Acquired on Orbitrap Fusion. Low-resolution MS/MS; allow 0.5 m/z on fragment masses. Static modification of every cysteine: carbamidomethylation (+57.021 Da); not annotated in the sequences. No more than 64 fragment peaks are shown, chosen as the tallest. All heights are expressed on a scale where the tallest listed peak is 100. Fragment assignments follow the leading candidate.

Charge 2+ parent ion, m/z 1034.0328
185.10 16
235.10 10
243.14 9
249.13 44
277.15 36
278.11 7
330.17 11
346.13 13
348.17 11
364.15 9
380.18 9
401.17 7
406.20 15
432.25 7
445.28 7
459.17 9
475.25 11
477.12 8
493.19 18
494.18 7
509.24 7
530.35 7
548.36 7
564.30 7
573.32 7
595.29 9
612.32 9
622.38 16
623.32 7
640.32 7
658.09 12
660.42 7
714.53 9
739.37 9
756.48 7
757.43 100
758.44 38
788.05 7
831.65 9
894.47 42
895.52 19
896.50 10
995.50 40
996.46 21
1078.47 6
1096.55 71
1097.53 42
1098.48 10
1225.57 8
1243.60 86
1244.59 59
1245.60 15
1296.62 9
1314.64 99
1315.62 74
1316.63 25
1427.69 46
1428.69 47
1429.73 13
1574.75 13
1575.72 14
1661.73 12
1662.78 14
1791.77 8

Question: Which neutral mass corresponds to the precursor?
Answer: First m/z − 1.00728, then × 2: 2066.051 Da.

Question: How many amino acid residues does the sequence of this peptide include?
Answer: The peptide is 17 residues long.

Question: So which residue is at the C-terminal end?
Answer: R, that is, arginine.

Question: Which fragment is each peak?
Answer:
  185.10 y(1) +R(+10)
  445.28 y(3) +FL
  573.32 y(4) +Q
  660.42 y(5) +S
  757.43 y(6) +P
  894.47 y(7) +H
  995.50 y(8) +T
  1096.55 y(9) +T
  1243.60 y(10) +F
  1314.64 y(11) +A
  658.09 y(11)++
  1427.69 y(12) +L
  714.53 y(12)++
  1574.75 y(13) +F
  788.05 y(13)++
  1661.73 y(14) +S
  831.65 y(14)++
  277.15 b(2) +YL
  406.20 b(3) +E
  493.19 b(4) +S
  640.32 b(5) +F
  739.37 y(6)-H2O
  1078.47 y(9)-H2O
  1225.57 y(10)-H2O
  1296.62 y(11)-H2O
  475.25 b(4)-H2O
  249.13 a(2)
  612.32 a(5)
  622.38 y(10)++ or b(5)-H2O
  494.18 b(4) isotope
  758.44 y(6) isotope
  895.52 y(7) isotope
  996.46 y(8) isotope
  1097.53 y(9) isotope
  1244.59 y(10) isotope
  1315.62 y(11) isotope
  1428.69 y(12) isotope
  1575.72 y(13) isotope
  1662.78 y(14) isotope

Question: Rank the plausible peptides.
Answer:
1. YLESFLAFTTHPSQFLR(+10) (confident)

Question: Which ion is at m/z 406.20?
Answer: m/z 406.20 represents b(3), namely the first 3 residues (YLE), charge 1+.

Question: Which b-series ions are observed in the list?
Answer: b2, b3, b4 and b5.

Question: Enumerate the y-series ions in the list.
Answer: y1, y3, y4, y5, y6, y7, y8, y9, y10, y11, y12, y13 and y14.